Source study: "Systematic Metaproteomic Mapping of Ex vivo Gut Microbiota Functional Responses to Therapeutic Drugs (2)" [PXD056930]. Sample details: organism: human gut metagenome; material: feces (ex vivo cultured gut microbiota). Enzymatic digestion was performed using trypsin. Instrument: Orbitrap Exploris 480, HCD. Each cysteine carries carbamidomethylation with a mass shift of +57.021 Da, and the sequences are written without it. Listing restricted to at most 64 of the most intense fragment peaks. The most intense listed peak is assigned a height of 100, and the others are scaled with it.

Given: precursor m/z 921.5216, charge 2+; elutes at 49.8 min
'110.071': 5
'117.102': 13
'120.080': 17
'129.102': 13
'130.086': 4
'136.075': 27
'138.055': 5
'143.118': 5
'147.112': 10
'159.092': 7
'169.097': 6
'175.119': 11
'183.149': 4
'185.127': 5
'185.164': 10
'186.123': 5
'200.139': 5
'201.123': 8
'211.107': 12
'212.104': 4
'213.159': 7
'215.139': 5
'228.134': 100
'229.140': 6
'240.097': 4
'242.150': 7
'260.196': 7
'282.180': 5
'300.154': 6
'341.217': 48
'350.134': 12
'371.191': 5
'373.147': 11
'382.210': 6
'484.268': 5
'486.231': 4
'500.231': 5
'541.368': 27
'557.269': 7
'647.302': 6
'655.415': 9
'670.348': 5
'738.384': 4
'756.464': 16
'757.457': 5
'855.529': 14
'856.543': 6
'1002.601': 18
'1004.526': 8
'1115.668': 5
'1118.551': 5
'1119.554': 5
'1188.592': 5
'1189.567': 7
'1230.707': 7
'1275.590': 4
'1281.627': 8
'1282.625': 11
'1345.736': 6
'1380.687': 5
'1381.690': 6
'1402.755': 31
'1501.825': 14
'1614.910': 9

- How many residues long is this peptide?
  17 amino acid residues.

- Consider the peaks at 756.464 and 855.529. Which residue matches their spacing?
  The distance between the peaks is 99.065, which fits the residue mass of valine (V), 99.068.

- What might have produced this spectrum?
  VQLVGDDLFVTNPAILK (near certain)

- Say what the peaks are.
  immonium F 120.080 | y(1)-H2O 129.102 | y(1)-NH3 130.086 | y(1) 147.112 | int. PA 169.097 | int. AI 185.127 | int. LV-CO 185.164 | a(2) 200.139 | int. VT 201.123 | b(2)-NH3 211.107 | int. NP 212.104 | int. LV 213.159 | b(2) 228.134 | int. QL 242.150 | y(2) 260.196 | int. PAI 282.180 | b(3) 341.217 | y(5) 541.368 | y(6) 655.415 | y(7) 756.464 | y(8) 855.529 | y(9) 1002.601 | y(10) 1115.668 | y(11) 1230.707 | y(12) 1345.736 | b(13)-NH3 1381.690 | y(13) 1402.755 | y(14) 1501.825 | y(15) 1614.910

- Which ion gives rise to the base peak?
  That's b(2) at m/z 228.134, in other words the first 2 residues (VQ), charge 1+.

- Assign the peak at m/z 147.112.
  m/z 147.112 = y(1); the last residue (K), charge 1+.

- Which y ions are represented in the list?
  y1, y2, y5, y6, y7, y8, y9, y10, y11, y12, y13, y14 and y15.